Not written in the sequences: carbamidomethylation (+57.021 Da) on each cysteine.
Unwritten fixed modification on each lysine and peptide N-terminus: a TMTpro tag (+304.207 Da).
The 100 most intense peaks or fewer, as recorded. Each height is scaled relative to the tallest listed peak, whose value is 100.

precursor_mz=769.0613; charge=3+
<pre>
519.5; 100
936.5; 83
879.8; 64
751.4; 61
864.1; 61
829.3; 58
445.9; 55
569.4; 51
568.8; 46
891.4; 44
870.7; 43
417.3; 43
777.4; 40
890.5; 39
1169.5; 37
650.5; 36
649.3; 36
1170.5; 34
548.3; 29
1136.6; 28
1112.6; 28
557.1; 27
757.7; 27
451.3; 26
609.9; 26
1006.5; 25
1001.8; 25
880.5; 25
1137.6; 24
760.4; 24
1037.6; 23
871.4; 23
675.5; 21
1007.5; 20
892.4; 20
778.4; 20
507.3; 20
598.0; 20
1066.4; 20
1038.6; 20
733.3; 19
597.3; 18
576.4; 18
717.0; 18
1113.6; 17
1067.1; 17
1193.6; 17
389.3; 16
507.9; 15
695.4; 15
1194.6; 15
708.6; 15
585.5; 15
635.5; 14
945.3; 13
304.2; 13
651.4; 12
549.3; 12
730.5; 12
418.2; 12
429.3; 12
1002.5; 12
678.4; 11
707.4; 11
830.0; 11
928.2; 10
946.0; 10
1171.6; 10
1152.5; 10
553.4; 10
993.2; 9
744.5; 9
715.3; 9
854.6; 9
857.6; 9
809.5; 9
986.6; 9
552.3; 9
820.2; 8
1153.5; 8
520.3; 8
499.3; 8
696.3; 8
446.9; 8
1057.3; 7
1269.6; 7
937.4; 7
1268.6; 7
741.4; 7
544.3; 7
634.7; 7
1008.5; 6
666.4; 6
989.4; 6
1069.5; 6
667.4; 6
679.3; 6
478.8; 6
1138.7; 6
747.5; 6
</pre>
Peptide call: MQGGVLFVYDNQTMLER
ID confidence: 0.99
Modified residues: only the fixed ones
Molecular formula: C95[13C]7H162N24[15N]2O30S2
Calculated mass: 2304.1567 Da
Precursor error: +2.3 ppm
Intensity explained: 38%
Backbone bonds with an ion: 11 of 16
Protein: AMP deaminase 3 (Ampd3, O09178)
Protein positions: 222-238
Protein's organism: Rattus norvegicus
Neutral mass: 2304.162 Da
Identified fragments: 879.8 -> b13^2 | 829.3 -> b12^2 | 568.8 -> b8^2 | 891.4 -> y7 | 417.3 -> y3 | 777.4 -> y6 or b5 | 890.5 -> b6 | 1169.5 -> y9 | 650.5 -> b9^2 | 649.3 -> y5 | 1170.5 -> y9+i | 548.3 -> y4 | 1136.6 -> b8 | 1006.5 -> y8 | 1137.6 -> b8+i | 760.4 -> b5-NH3 or y6-NH3 | 1037.6 -> b7 | 871.4 -> y15^2 | 892.4 -> y7+i | 389.3 -> y6^2 or b5^2 | 708.6 -> y11^2 | 585.5 -> y9^2 | 304.2 -> y2 | 549.3 -> y4+i | 418.2 -> y3+i | 678.4 -> b4 | 1268.6 -> y10 | 634.7 -> y10^2 | 989.4 -> y8-NH3 | 679.3 -> b4+i

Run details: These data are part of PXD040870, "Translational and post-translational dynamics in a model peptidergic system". The sample derives from Rattus norvegicus. The protein sample was treated with trypsin for digestion. The mass spectrometer used was Orbitrap Fusion Lumos, with CID as the fragmentation method. Fragment tolerance: 0.5 m/z.